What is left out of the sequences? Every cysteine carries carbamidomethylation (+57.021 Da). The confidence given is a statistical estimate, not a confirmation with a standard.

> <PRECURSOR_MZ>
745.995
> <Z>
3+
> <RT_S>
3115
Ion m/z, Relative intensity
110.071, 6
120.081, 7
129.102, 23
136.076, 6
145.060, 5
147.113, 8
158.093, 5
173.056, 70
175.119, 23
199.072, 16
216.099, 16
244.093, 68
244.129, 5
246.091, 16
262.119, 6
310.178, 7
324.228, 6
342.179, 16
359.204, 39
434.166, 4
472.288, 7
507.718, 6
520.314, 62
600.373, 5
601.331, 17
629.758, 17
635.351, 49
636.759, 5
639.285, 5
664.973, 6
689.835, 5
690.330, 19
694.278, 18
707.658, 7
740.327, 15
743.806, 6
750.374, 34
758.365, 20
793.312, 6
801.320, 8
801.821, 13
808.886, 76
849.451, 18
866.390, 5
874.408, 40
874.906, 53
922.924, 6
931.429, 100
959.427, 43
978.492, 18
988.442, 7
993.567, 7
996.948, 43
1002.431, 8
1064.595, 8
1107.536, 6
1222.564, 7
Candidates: {"DGAMNMTHRDEEVDYLPSR": "very strong"}
Modifications: none
Formula: C91H142N28O34S2
Calculated mass: 2234.9685 Da
Backbone bonds with an ion: 17 of 18
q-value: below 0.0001
Measured neutral mass: 2234.963 Da
Order not shown by the fragments: P17-S18
Assignments:
110.071  imm. H
136.076  imm. Y
145.060  a2
158.093  y1-NH3
173.056  b2
175.119  y1
216.099  a3
244.093  b3
246.091  int(MN)
342.179  y3-NH3
359.204  y3
472.288  y4
507.718  b9 2+
629.758  b11 2+
635.351  y5
664.973  y16 3+
689.835  y11 2+
694.278  b12 2+
707.658  y18 3+
740.327  p-NH3 3+
743.806  b13 2+
750.374  y6
758.365  y12 2+
801.320  b14 2+
801.821  b14 2+ 13C
808.886  y13 2+
849.451  y7
874.408  y14 2+
874.906  y14 2+ 13C
922.924  y15-NH3 2+
931.429  y15 2+
978.492  y8
988.442  y16-NH3 2+
996.948  y16 2+
1107.536  y9
1222.564  y10

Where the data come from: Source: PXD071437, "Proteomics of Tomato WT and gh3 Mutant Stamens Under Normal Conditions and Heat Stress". The material is from Solanum lycopersicum. Proteomes of tomato Micro-Tom wild type and gh3 mutant stamens are compared. Stamens from 10 mm buds were sampled under normal conditions and after 5 days of heat stress. The design tests genotype and heat effects. Digestion protease: trypsin. The instrument in this experiment was Q Exactive.